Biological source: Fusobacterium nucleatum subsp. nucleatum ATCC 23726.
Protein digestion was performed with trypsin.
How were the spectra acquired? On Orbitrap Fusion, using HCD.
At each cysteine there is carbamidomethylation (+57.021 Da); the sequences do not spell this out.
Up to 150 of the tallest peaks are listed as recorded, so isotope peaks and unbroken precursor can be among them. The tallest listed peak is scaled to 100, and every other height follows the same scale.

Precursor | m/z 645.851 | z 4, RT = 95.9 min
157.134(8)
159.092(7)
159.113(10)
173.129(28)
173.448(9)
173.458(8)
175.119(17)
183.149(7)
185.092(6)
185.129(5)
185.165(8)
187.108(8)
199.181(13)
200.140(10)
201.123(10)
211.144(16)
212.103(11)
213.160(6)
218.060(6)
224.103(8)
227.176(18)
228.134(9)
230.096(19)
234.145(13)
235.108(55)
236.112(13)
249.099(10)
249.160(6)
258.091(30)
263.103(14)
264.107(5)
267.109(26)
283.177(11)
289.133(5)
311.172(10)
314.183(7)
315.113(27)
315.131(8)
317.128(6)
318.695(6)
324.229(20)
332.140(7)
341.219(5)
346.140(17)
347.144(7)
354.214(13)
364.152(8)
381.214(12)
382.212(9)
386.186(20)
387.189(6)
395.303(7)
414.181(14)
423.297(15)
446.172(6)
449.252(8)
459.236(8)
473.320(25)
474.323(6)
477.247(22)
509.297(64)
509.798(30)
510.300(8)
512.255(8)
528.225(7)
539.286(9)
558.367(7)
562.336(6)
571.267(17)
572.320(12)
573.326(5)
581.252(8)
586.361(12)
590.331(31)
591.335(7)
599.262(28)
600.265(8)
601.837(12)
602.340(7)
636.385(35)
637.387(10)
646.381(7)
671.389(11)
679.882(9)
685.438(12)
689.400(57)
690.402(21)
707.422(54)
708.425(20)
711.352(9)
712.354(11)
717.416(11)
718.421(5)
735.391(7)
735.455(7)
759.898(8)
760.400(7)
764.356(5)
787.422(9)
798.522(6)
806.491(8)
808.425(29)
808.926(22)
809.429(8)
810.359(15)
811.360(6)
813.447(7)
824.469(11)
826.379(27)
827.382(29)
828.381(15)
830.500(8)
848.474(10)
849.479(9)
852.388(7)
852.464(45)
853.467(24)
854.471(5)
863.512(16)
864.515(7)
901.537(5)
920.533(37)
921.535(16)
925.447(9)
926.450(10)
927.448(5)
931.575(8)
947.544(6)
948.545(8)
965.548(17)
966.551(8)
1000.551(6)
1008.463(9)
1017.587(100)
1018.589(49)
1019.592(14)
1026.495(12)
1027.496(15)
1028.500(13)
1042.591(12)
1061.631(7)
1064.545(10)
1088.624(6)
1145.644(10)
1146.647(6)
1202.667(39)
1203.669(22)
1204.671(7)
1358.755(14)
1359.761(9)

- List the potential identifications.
  EHPLIVYIPCGVGGAPGGVAYGLKR
Match probability: 99%

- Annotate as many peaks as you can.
  175.12 y1; 473.32 y4; 636.39 y5; 318.70 y5^2; 707.42 y6; 354.21 y6^2; 806.49 y7; 863.51 y8; 920.53 y9; 1017.59 y10; 509.30 y10^2; 1088.62 y11; 1145.64 y12; 1202.67 y13; 601.84 y13^2; 1358.76 y15; 679.88 y15^2; 759.90 y16^2; 808.43 y17^2; 539.29 y17^3; 267.11 b2; 477.25 b4; 590.33 b5; 689.40 b6; 852.46 b7; 965.55 b8; 200.14 y3-NH3^2; 1000.55 y10-NH3; 249.10 b2-H2O; 459.24 b4-H2O; 572.32 b5-H2O; 671.39 b6-H2O; 947.54 b8-H2O; 449.25 a4; 562.34 a5; 824.47 a7; 183.15 internal PL-CO; 185.17 internal IV-CO; 199.18 internal LI-CO; 211.14 internal PL; 212.10 internal PGG; 213.16 internal IV; 218.06 internal CG; 227.18 internal LI; 228.13 internal GVA; 230.10 internal PC-CO; 235.11 internal AY; 258.09 internal PC; 311.17 internal PGGV; 315.11 internal PCG; 317.13 internal CGV; 324.23 internal PLI; 382.21 internal PGGVA; 414.18 internal PCGV; 423.30 internal PLIV; 528.23 internal PCGVGG; 586.36 internal PLIVY; 236.11 internal AY 13C; 474.32 y4 13C; 509.80 y10^2 13C; 510.30 y10^2 13C2; 573.33 b5-H2O 13C; 591.34 b5 13C; 602.34 y13^2 13C; 637.39 y5 13C; 690.40 b6 13C; 708.43 y6 13C; 760.40 y16^2 13C; 808.93 y17^2 13C; 809.43 y17^2 13C2; 853.47 b7 13C; 854.47 b7 13C2; 864.52 y8 13C; 921.54 y9 13C; 966.55 b8 13C; 1018.59 y10 13C; 1019.59 y10 13C2; 1146.65 y12 13C; 1203.67 y13 13C; 1204.67 y13 13C2; 1359.76 y15 13C

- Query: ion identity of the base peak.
  The peak at m/z 1017.587 comes from y10, that is, the last 10 residues (PGGVAYGLKR), charge 1+.

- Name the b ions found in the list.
  b2, b4, b5, b6, b7 and b8.

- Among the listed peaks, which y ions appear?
  y1, y4, y5, y6, y7, y8, y9, y10, y11, y12, y13, y15, y16 and y17.